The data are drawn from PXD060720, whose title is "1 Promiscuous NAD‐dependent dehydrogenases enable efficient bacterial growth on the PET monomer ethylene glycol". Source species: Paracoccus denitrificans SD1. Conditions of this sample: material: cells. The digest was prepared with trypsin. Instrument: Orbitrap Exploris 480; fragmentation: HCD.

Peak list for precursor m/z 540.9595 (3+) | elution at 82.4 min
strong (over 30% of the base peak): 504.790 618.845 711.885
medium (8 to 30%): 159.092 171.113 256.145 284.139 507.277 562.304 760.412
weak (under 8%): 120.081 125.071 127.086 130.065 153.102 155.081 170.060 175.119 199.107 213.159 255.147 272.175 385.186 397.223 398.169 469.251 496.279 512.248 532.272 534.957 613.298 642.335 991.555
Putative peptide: TPWLDPLRPWSPR
Reliability: high, 99%
Backbone bonds with an ion: 8 of 12 | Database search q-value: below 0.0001 | Protein match: ABC transporter related protein (Pden_1360, A1B1R7) | Protein positions: 104-116 | Neutral mass: 1619.857 Da
Fragment matches: {"159.092": "immonium W", "171.113": "a2", "175.119": "y1", "199.107": "b2", "255.147": "y2-NH3", "256.145": "internal PW-CO", "272.175": "y2", "284.139": "internal PW", "385.186": "b3", "397.223": "internal PWL", "496.279": "y8-NH3++", "504.790": "y8++", "507.277": "y12+++", "512.248": "internal PWLD", "534.957": "precursor-H2O+++", "562.304": "y9++", "613.298": "b5", "618.845": "y10++", "642.335": "y5", "711.885": "y11++", "760.412": "y12++", "991.555": "y8-NH3"}